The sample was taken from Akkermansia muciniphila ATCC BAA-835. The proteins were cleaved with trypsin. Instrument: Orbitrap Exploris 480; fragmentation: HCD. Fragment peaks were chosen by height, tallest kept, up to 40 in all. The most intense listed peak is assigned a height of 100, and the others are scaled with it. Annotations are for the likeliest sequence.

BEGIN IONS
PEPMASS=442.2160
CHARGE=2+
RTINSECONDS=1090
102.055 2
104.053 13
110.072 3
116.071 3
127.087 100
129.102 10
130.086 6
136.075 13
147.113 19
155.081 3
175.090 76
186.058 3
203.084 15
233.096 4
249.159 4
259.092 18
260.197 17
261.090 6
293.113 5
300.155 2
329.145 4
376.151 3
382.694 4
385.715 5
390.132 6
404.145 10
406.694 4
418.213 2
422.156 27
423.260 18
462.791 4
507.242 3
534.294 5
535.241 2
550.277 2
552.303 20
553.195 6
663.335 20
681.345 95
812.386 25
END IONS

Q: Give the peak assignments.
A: 147.113: y1; 260.197: y2; 423.260: y3; 552.303: y4; 681.345: y5; 812.386: y6; 406.694: y6(2+); 203.084: b2; 129.102: y1-H2O; 130.086: y1-NH3; 534.294: y4-H2O; 663.335: y5-H2O; 175.090: a2; 233.096: int ME-CO; 259.092: int EE; 261.090: int ME; 293.113: int EY; 390.132: int MEE; 404.145: int EEY-H2O; 422.156: int EEY; 535.241: int EEYI; 553.195: int MEEY; 102.055: imm E; 104.053: imm M; 136.075: imm Y

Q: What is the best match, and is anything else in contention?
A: AMEEYIK
Match probability: 0.99
Alternatives: none close

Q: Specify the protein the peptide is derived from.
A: Uncharacterized protein (Amuc_1656, B2UM31), residues 88 to 94.

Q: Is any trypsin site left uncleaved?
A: No, none.

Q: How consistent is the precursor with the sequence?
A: The theoretical value, m/z 442.2151, yields a relative error of +2.0 ppm.